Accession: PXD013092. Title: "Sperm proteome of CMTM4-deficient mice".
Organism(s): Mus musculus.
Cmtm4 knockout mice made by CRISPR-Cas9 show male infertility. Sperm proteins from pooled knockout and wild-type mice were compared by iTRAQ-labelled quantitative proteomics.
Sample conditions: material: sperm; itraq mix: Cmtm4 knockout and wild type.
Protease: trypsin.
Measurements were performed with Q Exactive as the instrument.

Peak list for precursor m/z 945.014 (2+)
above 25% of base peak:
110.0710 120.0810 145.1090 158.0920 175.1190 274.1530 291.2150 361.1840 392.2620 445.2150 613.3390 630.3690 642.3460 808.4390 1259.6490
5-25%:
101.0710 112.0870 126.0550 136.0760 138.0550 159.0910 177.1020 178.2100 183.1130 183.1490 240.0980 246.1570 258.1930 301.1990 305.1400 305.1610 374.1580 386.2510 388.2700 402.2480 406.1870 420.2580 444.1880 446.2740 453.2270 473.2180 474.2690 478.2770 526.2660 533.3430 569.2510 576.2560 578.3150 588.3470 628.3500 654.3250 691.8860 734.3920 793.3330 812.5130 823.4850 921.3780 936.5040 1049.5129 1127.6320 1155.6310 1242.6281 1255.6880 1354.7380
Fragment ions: 175.12 y(1), 734.39 y(6), 1049.51 y(8), 1259.65 y(10), 808.44 y(13)(2+), 274.15 b(1), 361.18 b(2), 474.27 b(3), 630.37 b(4), 1155.63 b(8), 578.32 b(8)(2+), 642.35 b(9)(2+), 691.89 b(10)(2+), 158.09 y(1)-NH3, 305.16 y(2)-NH3, 1242.63 y(10)-NH3, 613.34 b(4)-NH3, 823.49 b(6)-NH3, 246.16 a(1), 446.27 a(3), 1127.63 a(8), 936.50 p-NH3(2+), 444.19 internal WEQ, 526.27 internal PLWE, 654.33 internal PLWEQ, 101.07 imm. Q, 112.09 imm. R-NH3, 120.08 imm. F, 159.09 imm. W, 145.11 whole tag
Match: [iTRAQ4plex]-ESLRPLWEQVQGFR, firm
Formula: C83[13C]3H133N24[15N]O23 | Calculated mass: 1888.0077 Da | Share of listed intensity explained: 57% | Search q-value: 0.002 | From protein: Lysosomal thioesterase PPT2 (Ppt2, O35448) | Location: 78-91 | Species: Mus musculus | Observed mass: 1888.013 Da | Order not shown by the fragments: P5-L6, W7-E8, Q11-F13